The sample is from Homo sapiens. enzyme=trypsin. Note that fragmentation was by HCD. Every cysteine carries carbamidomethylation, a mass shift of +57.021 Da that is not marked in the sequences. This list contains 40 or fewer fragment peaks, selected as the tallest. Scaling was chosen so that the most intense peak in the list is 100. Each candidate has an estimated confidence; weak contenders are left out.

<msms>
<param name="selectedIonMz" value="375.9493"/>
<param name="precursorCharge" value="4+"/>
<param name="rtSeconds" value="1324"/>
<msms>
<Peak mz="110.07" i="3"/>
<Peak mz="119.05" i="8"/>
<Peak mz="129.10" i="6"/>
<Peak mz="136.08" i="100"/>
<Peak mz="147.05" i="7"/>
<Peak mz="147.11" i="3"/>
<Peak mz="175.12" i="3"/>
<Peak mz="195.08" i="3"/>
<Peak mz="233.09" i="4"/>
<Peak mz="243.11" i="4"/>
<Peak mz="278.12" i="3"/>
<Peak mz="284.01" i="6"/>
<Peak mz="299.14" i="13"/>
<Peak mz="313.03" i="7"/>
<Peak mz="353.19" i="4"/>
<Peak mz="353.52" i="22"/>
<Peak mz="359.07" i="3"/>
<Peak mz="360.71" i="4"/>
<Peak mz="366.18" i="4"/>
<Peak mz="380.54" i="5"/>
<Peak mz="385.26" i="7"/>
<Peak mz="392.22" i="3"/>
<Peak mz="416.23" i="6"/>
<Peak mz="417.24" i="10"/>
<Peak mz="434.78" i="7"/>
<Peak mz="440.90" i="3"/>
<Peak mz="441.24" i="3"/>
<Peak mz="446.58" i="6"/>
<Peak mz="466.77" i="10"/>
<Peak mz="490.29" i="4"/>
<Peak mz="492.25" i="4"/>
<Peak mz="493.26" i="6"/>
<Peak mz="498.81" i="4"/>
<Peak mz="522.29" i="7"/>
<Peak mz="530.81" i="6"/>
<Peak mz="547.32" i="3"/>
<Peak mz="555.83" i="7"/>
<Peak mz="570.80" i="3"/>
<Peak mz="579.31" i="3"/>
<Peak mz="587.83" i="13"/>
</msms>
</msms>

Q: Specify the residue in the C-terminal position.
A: Lysine (K)

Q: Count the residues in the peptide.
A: A total of 12 residues.

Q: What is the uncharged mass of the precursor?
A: 1499.768 Da, from (m/z − 1.00728) × 4.

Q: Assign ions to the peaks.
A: 147.11: y1; 492.25: y4; 417.24: y7(2+); 466.77: y8(2+); 530.81: y9(2+); 587.83: y10(2+); 392.22: y10(3+); 446.58: y11(3+); 129.10: y1-H2O; 434.78: y8-CH4SO(2+); 498.81: y9-CH4SO(2+); 522.29: y9-NH3(2+); 555.83: y10-CH4SO(2+); 579.31: y10-NH3(2+); 299.14: a2; 243.11: internal NQ; 278.12: internal YN; 136.08: Imm-Y

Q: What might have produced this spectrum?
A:
1. YYNQVGRKPTM(ox)K [0.99]

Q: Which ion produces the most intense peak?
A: mz=136.08; ion=Imm-Y; description=the immonium ion of tyrosine